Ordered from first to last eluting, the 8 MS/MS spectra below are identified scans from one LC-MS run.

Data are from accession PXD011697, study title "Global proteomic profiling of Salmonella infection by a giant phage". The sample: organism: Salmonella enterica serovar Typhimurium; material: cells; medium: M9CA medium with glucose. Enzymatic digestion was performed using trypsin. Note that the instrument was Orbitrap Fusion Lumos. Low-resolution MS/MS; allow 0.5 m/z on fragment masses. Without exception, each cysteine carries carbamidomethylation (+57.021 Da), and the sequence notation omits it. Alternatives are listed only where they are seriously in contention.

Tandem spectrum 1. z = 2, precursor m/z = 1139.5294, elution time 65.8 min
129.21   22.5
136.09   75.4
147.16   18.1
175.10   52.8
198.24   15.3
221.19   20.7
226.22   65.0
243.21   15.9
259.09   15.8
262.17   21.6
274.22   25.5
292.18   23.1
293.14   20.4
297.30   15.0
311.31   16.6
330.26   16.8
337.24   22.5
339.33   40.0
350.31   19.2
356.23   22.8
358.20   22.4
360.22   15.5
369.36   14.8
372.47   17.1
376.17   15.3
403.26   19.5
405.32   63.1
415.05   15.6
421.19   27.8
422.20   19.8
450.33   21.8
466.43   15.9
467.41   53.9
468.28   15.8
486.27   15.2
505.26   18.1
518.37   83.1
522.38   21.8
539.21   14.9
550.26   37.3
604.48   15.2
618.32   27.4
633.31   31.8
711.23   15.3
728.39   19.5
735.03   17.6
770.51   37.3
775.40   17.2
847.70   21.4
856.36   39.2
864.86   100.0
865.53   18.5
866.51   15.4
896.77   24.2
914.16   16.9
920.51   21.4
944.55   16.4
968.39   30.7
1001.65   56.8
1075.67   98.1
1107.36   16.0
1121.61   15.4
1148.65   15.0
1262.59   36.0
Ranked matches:
  AGYEEPQLQNFGSSHDIMVR	0.99
Intensity explained: 48% | Cleavages seen: 14 of 19 | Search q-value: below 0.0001
Assigned peaks:
864.86 → y15²⁺
1075.67 → y18²⁺
518.37 → y4
136.09 → imm Y
405.32 → y3
1001.65 → y9
175.10 → y1
770.51 → y6
550.26 → b5
1262.59 → y11
633.31 → y5
421.19 → b4
274.22 → y2 or b3-H2O
292.18 → b3
129.21 → b2
522.38 → a5
403.26 → b4-H2O
775.40 → b7
944.55 → y8
1148.65 → y10

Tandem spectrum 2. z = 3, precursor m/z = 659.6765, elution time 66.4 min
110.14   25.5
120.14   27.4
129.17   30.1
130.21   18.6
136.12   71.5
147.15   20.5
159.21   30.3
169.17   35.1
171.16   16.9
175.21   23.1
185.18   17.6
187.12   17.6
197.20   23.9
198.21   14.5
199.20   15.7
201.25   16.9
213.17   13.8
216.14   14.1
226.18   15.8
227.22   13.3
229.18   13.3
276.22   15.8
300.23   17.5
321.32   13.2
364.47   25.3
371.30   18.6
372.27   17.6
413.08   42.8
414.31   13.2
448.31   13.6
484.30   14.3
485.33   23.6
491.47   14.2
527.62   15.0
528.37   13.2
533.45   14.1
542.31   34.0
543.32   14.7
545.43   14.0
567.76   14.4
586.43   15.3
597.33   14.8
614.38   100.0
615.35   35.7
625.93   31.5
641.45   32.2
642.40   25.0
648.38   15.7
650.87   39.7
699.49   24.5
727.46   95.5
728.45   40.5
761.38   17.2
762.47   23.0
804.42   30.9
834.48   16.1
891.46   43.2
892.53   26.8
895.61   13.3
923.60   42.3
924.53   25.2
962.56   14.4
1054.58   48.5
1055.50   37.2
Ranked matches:
  RGSAIELPVYSYVEHTR	0.99
Intensity explained: 60% | Cleavages seen: 11 of 16 | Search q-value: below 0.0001
Assigned peaks:
614.38 → b6
727.46 → b7
136.12 → imm Y
1054.58 → y8
891.46 → y7
413.08 → b8²⁺
923.60 → b9
728.45 → b7 13C
1055.50 → y8 13C
615.35 → b6 13C
542.31 → y4
641.45 → y5
625.93 → y10²⁺
804.42 → y6
129.17 → a1
892.53 → y7 13C
110.14 → imm H
364.47 → b7²⁺
924.53 → b9 13C
699.49 → a7
197.20 → b2-NH3
485.33 → b5
175.21 → y1
276.22 → y2
597.33 → b6-NH3
543.32 → y4 13C
321.32 → y5²⁺

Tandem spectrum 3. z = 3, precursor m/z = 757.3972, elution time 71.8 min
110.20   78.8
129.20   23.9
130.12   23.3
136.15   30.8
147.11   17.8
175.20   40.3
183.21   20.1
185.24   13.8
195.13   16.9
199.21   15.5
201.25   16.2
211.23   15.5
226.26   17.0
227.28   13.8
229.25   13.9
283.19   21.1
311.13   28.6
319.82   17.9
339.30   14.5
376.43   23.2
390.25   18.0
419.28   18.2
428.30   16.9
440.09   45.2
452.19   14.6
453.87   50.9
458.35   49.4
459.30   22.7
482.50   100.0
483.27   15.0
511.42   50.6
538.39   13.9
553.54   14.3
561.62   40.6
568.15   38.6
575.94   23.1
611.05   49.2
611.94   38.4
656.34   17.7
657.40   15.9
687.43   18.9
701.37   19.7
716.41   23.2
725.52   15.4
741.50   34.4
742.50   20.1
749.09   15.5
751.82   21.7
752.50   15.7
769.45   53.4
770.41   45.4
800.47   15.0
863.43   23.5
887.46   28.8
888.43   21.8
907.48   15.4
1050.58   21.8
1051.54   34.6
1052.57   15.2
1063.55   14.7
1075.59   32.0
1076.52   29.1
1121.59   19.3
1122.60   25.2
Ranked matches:
  RGQNVTIHGWAYSINDGLLR	0.99
Intensity explained: 41% | Cleavages seen: 12 of 19 | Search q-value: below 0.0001
Assigned peaks:
482.50 → b9²⁺
110.20 → imm H
769.45 → b7
453.87 → b8²⁺
458.35 → y4
611.05 → b11²⁺
561.62 → y10²⁺
175.20 → y1
136.15 → imm Y
887.46 → y8
129.20 → a1
1050.58 → y9
1121.59 → y10
687.43 → y6
656.34 → b6
428.30 → a4
201.25 → y3²⁺
752.50 → b7-NH3
800.47 → y7
538.39 → b5-NH3

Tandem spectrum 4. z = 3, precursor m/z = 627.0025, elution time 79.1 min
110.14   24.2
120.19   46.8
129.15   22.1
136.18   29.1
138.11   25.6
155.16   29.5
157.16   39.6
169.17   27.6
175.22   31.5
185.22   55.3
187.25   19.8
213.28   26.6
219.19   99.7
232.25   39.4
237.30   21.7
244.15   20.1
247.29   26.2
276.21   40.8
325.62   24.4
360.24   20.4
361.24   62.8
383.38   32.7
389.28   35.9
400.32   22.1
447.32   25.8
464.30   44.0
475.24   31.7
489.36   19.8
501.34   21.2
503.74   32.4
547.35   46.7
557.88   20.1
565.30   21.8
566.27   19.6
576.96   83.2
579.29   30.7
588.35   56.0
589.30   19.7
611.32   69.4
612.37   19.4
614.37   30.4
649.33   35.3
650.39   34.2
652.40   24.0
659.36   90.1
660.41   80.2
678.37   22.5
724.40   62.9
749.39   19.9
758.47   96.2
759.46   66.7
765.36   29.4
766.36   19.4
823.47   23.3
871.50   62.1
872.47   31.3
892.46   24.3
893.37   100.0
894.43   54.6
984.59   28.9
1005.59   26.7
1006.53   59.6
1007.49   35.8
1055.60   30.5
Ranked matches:
  LVVSAAAPLYEIYQGER	0.98
Intensity explained: 16% | Cleavages seen: 6 of 16 | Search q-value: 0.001
Assigned peaks:
361.24 → y3
185.22 → a2
157.16 → y1-H2O
383.38 → y6²⁺
175.22 → y1
614.37 → b12²⁺
765.36 → y6
136.18 → imm Y
213.28 → b2
652.40 → y5
557.88 → b11²⁺
489.36 → y4

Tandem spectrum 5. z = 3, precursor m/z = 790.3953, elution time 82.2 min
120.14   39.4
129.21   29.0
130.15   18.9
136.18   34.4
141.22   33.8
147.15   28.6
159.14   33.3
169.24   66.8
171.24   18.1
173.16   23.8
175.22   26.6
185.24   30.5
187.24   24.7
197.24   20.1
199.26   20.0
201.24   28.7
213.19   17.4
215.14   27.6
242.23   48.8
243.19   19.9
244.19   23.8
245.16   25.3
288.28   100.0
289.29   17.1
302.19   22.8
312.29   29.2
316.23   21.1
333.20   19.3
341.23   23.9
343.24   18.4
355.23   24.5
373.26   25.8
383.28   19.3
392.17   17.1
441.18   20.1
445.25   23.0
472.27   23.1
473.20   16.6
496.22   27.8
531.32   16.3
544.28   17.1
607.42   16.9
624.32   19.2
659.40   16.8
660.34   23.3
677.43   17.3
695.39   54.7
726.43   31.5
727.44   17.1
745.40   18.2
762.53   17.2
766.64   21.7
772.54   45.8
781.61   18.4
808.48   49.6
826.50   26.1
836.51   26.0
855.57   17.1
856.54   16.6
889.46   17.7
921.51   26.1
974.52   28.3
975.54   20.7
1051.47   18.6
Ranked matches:
  LQIPM[Oxidation]QVYSADGELIAQYGEK	0.99
Intensity explained: 28% | Cleavages seen: 11 of 20 | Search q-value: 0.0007
Assigned peaks:
695.39 → y6
808.48 → y7
242.23 → b2
772.54 → y14²⁺
136.18 → imm Y
147.15 → y1
496.22 → y4
921.51 → y8
826.50 → b7
355.23 → b3
660.34 → b12²⁺
316.23 → y3-NH3
333.20 → y3
624.32 → y5
781.61 → b14²⁺

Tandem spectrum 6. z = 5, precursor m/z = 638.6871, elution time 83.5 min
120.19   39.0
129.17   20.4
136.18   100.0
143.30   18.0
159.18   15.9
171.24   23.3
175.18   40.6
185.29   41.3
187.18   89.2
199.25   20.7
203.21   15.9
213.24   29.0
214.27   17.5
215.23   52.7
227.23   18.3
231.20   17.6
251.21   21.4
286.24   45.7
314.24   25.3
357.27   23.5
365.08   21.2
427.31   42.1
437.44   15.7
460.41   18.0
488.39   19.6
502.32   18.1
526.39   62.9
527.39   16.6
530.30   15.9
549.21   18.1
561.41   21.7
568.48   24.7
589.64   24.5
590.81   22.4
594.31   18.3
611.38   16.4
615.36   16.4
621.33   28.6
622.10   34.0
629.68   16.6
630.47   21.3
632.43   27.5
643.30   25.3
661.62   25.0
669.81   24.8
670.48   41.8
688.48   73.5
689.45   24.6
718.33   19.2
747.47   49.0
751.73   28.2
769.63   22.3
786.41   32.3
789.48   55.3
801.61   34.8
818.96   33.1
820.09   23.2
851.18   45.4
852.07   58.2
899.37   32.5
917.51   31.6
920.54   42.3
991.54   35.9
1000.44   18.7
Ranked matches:
  YDNHLLEDYTEEEFKQM[Oxidation]DSFIVHDR	0.99
Intensity explained: 33% | Cleavages seen: 11 of 24 | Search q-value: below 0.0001
Assigned peaks:
136.18 → imm Y
526.39 → y4
851.18 → b20³⁺
427.31 → y3
175.18 → y1
120.19 → imm F
899.37 → y14²⁺
786.41 → y6
621.33 → y5-H2O
632.43 → y10²⁺
643.30 → b5 or b15³⁺
568.48 → y9²⁺
251.21 → a2
365.08 → a3
1000.44 → b8
502.32 → a4
527.39 → y4 13C
615.36 → a5
530.30 → b4
437.44 → y7²⁺

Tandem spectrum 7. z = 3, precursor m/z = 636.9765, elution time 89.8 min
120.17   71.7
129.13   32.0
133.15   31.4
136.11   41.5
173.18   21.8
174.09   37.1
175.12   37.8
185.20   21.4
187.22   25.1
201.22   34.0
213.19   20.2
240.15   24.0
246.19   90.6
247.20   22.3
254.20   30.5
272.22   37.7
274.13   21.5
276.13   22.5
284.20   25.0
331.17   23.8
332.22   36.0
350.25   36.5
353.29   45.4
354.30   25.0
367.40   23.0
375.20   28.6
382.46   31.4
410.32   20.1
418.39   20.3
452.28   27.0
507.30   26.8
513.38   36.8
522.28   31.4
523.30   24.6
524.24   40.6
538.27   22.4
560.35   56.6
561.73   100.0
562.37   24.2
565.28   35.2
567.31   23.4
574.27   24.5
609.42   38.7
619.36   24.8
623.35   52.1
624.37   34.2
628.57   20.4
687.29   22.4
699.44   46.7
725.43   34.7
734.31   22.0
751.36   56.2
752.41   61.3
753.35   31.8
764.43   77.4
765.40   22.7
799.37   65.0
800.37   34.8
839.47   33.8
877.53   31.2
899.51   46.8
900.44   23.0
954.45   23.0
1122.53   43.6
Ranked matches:
  LSDEEIEQTLQTFEAR	0.99
Intensity explained: 23% | Cleavages seen: 9 of 15 | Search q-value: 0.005
Assigned peaks:
246.19 → y2
120.17 → imm F
751.36 → y6
623.35 → y5
175.12 → y1
201.22 → b2
522.28 → y4
375.20 → y3
574.27 → b5
538.27 → y9-H2O²⁺
687.29 → b6
734.31 → y6-NH3
173.18 → a2

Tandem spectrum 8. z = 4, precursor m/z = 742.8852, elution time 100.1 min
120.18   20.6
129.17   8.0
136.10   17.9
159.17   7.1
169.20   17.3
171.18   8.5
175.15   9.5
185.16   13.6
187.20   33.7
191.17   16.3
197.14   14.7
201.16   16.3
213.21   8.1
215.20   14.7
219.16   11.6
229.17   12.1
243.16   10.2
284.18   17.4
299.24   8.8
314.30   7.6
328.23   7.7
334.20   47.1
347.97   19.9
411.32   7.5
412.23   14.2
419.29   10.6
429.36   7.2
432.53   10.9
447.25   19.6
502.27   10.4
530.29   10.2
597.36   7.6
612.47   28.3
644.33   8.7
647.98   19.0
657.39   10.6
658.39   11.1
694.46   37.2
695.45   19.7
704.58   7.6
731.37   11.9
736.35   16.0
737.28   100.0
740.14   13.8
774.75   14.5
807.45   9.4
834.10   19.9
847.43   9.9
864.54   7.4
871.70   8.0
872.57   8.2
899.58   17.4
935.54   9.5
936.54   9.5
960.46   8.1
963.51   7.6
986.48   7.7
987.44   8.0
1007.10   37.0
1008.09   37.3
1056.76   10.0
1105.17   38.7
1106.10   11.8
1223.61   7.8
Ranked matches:
  AFDLVTLPVSQMGMAIAPFDKPHPVMR	0.99
Intensity explained: 50% | Cleavages seen: 17 of 26 | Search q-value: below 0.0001
Assigned peaks:
737.28 → y20³⁺ or b14-H2O²⁺
334.20 → b3
1105.17 → y20²⁺
1007.10 → y18²⁺
612.47 → y10²⁺
120.18 → imm F
834.10 → y15²⁺
447.25 → b4
647.98 → y11²⁺
899.58 → y16²⁺
201.16 → b2-H2O
191.17 → a2
736.35 → y6
740.14 → y13²⁺
219.16 → b2
419.29 → a4
502.27 → y4
1056.76 → y19²⁺
847.43 → y7-NH3
175.15 → y1
1223.61 → y10
986.48 → b19-H2O²⁺
963.51 → y17²⁺
704.58 → y12²⁺
864.54 → y7